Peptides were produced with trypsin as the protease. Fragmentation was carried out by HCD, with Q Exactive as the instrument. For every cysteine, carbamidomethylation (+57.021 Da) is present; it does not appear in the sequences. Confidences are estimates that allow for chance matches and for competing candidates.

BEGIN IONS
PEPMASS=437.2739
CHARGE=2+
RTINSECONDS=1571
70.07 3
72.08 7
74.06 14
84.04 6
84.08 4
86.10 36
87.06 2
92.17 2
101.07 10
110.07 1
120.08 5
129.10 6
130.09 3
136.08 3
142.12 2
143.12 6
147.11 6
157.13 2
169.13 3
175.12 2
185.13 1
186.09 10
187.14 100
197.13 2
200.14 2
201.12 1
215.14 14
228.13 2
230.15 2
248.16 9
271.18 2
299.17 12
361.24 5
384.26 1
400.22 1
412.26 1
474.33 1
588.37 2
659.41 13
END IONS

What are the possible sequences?
TLANILTK
How sure: high, 99%

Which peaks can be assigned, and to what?
a1 = 74.06; immonium K-NH3 = 84.08; immonium L/I = 86.10; immonium N = 87.06; y1-H2O = 129.10; y1-NH3 = 130.09; y1 = 147.11; int. LA-CO = 157.13; int. LA = 185.13; int. AN = 186.09; a2 = 187.14; b2-H2O = 197.13; int. NI-CO = 200.14; b2 = 215.14; int. NI = 228.13; y2-H2O = 230.15; y2 = 248.16; int. LAN = 299.17; y3 = 361.24; b4 = 400.22; int. LANI = 412.26; y4 = 474.33; y5 = 588.37; y6 = 659.41